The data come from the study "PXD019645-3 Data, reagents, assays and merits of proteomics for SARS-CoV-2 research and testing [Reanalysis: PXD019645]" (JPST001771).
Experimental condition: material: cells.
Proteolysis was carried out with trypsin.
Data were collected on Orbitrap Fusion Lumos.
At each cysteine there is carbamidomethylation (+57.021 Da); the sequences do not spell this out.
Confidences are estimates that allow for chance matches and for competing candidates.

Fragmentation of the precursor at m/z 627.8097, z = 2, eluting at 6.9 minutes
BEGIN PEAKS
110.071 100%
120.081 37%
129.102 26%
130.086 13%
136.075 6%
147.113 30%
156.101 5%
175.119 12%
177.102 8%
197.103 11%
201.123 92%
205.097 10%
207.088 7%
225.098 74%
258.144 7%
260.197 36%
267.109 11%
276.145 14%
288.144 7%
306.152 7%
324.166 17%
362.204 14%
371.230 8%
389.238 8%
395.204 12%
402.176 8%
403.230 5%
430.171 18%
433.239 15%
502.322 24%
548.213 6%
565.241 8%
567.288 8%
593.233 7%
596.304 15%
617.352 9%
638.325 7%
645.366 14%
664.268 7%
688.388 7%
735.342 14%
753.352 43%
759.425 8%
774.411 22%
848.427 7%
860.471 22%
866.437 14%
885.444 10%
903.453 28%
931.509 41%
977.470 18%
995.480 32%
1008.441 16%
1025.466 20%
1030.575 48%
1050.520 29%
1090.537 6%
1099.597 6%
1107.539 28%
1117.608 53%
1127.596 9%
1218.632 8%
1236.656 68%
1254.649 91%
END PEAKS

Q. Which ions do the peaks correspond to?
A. 175.12 -> y1; 403.23 -> y3; 645.37 -> y5; 774.41 -> y6; 903.45 -> y7; 1050.52 -> y8; 1107.54 -> y9; 205.10 -> b2; 885.44 -> y7-H2O; 177.10 -> a2; 324.17 -> a3; 120.08 -> F immonium

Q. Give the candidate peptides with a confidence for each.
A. FGFEENKIDR (99%)

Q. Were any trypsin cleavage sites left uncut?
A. 1, after K7.

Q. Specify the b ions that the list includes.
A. b2.